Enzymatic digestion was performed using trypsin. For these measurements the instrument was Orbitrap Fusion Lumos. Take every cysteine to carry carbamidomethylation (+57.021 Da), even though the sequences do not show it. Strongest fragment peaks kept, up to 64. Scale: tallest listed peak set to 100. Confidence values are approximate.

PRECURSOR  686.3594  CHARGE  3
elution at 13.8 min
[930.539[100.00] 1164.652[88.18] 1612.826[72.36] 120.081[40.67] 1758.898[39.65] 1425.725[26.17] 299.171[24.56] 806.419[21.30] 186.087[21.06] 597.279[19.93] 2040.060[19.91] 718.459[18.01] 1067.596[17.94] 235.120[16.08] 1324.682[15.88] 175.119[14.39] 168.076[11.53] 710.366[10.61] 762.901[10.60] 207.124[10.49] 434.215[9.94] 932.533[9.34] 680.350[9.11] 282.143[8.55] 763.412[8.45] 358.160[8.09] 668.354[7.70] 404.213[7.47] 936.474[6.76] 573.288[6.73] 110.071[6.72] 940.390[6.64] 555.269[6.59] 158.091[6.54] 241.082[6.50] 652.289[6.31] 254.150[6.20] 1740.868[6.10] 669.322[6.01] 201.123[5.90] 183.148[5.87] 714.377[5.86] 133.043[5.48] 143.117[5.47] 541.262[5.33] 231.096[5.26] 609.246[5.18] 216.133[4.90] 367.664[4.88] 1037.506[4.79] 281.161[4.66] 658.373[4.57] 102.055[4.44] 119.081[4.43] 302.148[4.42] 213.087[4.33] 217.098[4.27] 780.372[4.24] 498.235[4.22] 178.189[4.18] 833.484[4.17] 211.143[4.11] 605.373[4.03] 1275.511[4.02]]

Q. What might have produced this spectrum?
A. QGIFSVTCPHPDIFLVAR 0.99

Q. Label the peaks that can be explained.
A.
H immonium: 110.071
F immonium: 120.081
C(cam) immonium: 133.043
a(2): 158.091
b(2)-H2O: 168.076
y(1): 175.119
b(2): 186.087
internal VT: 201.123
internal PH-CO: 207.124
internal PD: 213.087
internal PH: 235.120
b(3)-H2O: 281.161
b(3)-NH3: 282.143
b(3): 299.171
y(5): 605.373
p-H2O+++: 680.350
y(6): 718.459
y(13)++: 762.901
y(14)++: 806.419
y(7): 833.484
y(8): 930.539
y(9): 1067.596
y(10): 1164.652
y(11): 1324.682
y(12): 1425.725
y(15): 1758.898

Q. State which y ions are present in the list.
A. y1, y5, y6, y7, y8, y9, y10, y11, y12, y13, y14 and y15.

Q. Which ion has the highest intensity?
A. That's y(8) at m/z 930.539, in other words the last 8 residues (PDIFLVAR), charge 1+.

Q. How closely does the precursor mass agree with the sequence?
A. The mass error is 0.0 ppm, as the calculated m/z is 686.3594.

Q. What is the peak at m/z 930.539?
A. The ion at m/z 930.539 is y(8), corresponding to the last 8 residues (PDIFLVAR), charge 1+.